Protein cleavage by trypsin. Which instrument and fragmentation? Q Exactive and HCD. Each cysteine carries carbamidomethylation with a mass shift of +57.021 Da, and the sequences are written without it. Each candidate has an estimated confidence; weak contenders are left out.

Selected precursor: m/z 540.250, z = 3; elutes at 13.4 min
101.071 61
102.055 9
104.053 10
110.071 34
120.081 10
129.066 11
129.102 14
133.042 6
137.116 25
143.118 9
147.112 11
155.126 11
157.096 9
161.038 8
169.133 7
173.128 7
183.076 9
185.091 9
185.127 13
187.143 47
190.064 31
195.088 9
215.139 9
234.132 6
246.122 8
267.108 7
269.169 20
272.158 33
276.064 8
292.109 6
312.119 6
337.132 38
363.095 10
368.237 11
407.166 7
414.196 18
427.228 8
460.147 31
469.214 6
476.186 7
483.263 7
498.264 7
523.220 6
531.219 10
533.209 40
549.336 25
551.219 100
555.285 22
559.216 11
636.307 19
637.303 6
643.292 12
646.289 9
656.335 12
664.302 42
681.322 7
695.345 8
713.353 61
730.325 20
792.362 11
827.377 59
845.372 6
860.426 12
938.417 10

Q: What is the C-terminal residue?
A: Lysine, K.

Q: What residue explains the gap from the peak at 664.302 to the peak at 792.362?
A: Measured gap 128.060 versus residue mass 128.059: a match to glutamine (Q).

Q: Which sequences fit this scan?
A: HGPDSGLQPSCDVNK(+8.01)
Match probability: 99%

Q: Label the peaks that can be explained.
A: 155.126 -> y(1), 269.169 -> y(2), 368.237 -> y(3), 483.263 -> y(4), 643.292 -> y(5), 730.325 -> y(6), 827.377 -> y(7), 414.196 -> y(7)++, 195.088 -> b(2), 407.166 -> b(4), 551.219 -> b(6), 664.302 -> b(7), 792.362 -> b(8), 137.116 -> y(1)-H2O, 938.417 -> y(8)-NH3, 469.214 -> y(8)-H2O++, 476.186 -> b(5)-H2O, 533.209 -> b(6)-H2O, 267.108 -> b(6)-H2O++, 646.289 -> b(7)-H2O, 523.220 -> a(6), 636.307 -> a(7), 363.095 -> int SCD, 460.147 -> int PSCD, 559.216 -> int PSCDV, 101.071 -> immonium Q, 110.071 -> immonium H, 133.042 -> immonium C(cam)

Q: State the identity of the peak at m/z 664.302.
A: m/z 664.302 is b(7): the first 7 residues (HGPDSGL), charge 1+.

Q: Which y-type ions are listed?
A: y1, y2, y3, y4, y5, y6 and y7.